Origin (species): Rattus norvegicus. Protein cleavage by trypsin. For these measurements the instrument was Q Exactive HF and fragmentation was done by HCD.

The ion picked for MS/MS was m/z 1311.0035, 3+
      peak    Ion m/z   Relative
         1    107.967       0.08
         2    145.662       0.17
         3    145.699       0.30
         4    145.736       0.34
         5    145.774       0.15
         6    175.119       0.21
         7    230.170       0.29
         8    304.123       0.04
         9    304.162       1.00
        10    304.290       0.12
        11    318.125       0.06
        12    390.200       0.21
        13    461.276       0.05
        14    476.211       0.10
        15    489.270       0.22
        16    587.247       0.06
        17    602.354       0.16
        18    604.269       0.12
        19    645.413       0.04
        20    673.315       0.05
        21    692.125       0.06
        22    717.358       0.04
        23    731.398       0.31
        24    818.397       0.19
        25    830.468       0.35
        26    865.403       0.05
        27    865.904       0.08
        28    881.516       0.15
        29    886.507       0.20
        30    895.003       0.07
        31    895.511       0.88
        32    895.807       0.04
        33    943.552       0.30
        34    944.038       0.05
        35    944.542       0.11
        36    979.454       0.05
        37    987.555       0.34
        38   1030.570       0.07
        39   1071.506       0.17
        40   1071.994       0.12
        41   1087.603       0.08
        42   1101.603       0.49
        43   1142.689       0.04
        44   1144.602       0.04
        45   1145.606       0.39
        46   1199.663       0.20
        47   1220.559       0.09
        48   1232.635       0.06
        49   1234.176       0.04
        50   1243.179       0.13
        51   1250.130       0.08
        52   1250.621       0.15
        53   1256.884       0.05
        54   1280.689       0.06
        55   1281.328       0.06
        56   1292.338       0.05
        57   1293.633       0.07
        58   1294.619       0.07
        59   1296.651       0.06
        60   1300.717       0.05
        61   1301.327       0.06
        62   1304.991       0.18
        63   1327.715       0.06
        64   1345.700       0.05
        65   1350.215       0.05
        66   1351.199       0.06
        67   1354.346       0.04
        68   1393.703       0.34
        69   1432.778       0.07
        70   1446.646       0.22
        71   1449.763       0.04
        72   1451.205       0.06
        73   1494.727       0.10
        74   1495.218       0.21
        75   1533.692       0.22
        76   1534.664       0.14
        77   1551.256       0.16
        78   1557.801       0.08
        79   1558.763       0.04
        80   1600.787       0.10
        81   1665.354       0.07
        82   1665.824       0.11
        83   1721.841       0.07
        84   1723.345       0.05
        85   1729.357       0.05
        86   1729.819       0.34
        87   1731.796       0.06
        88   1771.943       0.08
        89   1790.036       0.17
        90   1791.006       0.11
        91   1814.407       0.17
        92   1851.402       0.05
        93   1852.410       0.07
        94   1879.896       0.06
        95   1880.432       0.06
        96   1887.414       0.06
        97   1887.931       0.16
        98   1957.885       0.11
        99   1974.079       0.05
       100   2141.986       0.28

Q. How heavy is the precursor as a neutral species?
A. Evaluating 3 × (m/z − 1.00728) gives 3929.989 Da.

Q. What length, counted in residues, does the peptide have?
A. Number of residues: 31.

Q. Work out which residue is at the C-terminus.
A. R = arginine.

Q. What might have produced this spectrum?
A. [TMT6plex]-C[Carbamidomethyl]VLEVISDSLSK[TMT6plex]PSPMPVSPEC[Carbamidomethyl]LETLQGDER (99%)

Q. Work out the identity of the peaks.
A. 175.119 y1 | 230.170 cleaved tag | 304.162 y2 | 390.200 b1 | 461.276 a2 | 476.211 y4 | 489.270 b2 | 587.247 y5-NH3 | 602.354 b3 | 604.269 y5 | 645.413 int(SLSK[TMT6plex]) | 717.358 y6 | 731.398 b4 | 818.397 y7 | 830.468 b5 | 865.403 y15 2+ | 865.904 y15 2+ isotope | 886.507 b12-H2O 2+ | 895.511 b12 2+ | 943.552 b6 | 944.038 b13 2+ | 944.542 b13 2+ isotope | 979.454 y17 2+ | 987.555 b14 2+ | 1030.570 b7 | 1071.506 y19 2+ | 1101.603 b16 2+ | 1145.606 b8 | 1199.663 b18 2+ | 1220.559 y10 | 1232.635 b9 | 1234.176 b19-H2O 2+ | 1243.179 b19 2+ | 1250.130 y20 2+ | 1293.633 y21 2+ | 1304.991 precursor-H2O 3+ | 1327.715 b10-H2O | 1345.700 b10 | 1393.703 y23 2+ | 1432.778 b11 | 1446.646 y12 | 1451.205 y24 2+ | 1494.727 y25 2+ | 1495.218 y25 2+ isotope | 1533.692 y13 | 1551.256 y26 2+ | 1600.787 y27 2+ | 1665.354 y28 2+ | 1721.841 y29 2+ | 1729.819 y15 | 1790.036 b12 | 1814.407 b29 2+ | 1957.885 y17 | 1974.079 b14 | 2141.986 y19

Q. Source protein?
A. Chromogranin-A (Chga, P10354), residues 35 to 65.

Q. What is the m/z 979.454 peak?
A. The peak at m/z 979.454 comes from y17 2+, that is, the last 17 residues (PMPVSPECLETLQGDER), charge 2+.

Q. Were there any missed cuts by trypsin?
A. No missed sites.